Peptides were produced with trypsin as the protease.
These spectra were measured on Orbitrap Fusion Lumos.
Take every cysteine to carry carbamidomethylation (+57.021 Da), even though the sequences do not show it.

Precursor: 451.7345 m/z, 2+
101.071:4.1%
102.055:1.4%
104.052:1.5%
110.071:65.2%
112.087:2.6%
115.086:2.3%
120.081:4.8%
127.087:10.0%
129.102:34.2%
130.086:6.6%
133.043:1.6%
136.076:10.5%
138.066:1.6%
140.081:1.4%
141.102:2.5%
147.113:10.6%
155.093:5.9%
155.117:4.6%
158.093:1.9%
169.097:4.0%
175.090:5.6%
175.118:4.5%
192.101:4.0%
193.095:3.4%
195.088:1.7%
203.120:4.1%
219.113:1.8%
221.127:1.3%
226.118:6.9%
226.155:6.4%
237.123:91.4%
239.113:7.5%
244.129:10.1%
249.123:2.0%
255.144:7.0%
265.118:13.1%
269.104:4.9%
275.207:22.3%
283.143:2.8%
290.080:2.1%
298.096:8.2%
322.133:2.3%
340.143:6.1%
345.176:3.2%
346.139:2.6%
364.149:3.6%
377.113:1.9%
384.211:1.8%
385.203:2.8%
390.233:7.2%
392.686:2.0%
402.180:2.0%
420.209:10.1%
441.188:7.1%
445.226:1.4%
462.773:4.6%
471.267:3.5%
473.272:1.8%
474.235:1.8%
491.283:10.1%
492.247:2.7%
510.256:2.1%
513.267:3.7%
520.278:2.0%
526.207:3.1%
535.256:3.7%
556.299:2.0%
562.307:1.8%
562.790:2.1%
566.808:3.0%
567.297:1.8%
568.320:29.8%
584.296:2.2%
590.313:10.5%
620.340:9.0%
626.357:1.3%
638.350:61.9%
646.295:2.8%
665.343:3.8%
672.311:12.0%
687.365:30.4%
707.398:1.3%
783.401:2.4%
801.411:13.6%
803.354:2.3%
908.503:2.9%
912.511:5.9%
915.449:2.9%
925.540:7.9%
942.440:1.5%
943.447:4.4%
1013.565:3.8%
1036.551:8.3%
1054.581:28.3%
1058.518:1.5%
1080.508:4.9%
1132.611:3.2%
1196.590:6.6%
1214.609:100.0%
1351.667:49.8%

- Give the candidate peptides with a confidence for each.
  TYFTDKK - high

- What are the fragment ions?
  imm(F) 120.081; y1-H2O 129.102; y1-NH3 130.086; imm(Y) 136.076; y1 147.113; a2 237.123; b2 265.118; y2 275.207; int TDK 345.176; int FTD-H2O 346.139; int FTD 364.149; y3 390.233; y4-H2O 473.272; y4 491.283; int FTDK 492.247; y5-H2O 620.340; y5 638.350; y6-H2O 783.401; y6 801.411